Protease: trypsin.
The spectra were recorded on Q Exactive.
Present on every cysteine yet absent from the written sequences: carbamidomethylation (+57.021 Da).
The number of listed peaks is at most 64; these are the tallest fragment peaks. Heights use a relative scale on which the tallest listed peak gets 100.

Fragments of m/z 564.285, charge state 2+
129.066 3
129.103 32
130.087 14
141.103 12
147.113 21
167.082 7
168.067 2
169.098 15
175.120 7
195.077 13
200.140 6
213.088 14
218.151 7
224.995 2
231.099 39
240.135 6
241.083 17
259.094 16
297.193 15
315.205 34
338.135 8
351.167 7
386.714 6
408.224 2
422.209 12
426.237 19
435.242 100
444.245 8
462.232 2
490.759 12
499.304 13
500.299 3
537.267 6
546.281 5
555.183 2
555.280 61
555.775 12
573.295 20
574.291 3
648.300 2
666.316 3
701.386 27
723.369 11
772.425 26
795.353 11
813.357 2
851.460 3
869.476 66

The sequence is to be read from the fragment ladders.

Precursor: m/z 564.285; charge: 2+; neutral mass: 1126.555 Da.

In the y series, reading runs from the C-terminus and begins at water plus a proton (19.018):
y1 147.113: +128.095 = K
y2 218.151: +71.038 = A
y3 315.205: +97.054 = P
y4 444.245: +129.040 = E
y5 573.295: +129.050 = E
y6 701.386: +128.091 = K
y7 772.425: +71.039 = A
y8 869.476: +97.051 = P
Interval from the last y ion to the full peptide (MH+): 258.09 = perhaps E + E

Stepping through the b ions from the N-terminus, beginning from a proton (1.007):
b2 259.094: +258.087 = perhaps E + E
b? 555.280: +296.186 = a gap, left open
b? 813.357: +258.077 = perhaps E + E
Beyond the last b ion, up to the whole peptide (MH+, less water): 296.20 = a gap, left open

Sequence with mass gaps: <258.087>PAKEEPAK.

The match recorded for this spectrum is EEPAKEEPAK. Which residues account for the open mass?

EE accounts for the 258.087 gap (calc. 258.085).
Total: 1126.551 Da calculated, 1126.555 Da from the precursor.

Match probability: 99%
Labelled peaks: y(1) = 147.113, y(2) = 218.151, y(3) = 315.205, y(4) = 444.245, y(5) = 573.295, y(6) = 701.386, y(7) = 772.425, y(7)++ = 386.714, y(8) = 869.476, y(8)++ = 435.242, b(2) = 259.094, b(5) = 555.280, b(7) = 813.357, y(1)-H2O = 129.103, y(1)-NH3 = 130.087, y(2)-H2O = 200.140, y(3)-H2O = 297.193, y(4)-H2O = 426.237, y(8)-H2O = 851.460, y(9)-H2O++ = 490.759, b(2)-H2O = 241.083, b(3)-H2O = 338.135, b(5)-H2O = 537.267, b(6)-H2O = 666.316, b(7)-H2O = 795.353, a(2) = 231.099, p-NH3++ = 555.775, int(PA-CO) = 141.103, int(PA) = 169.098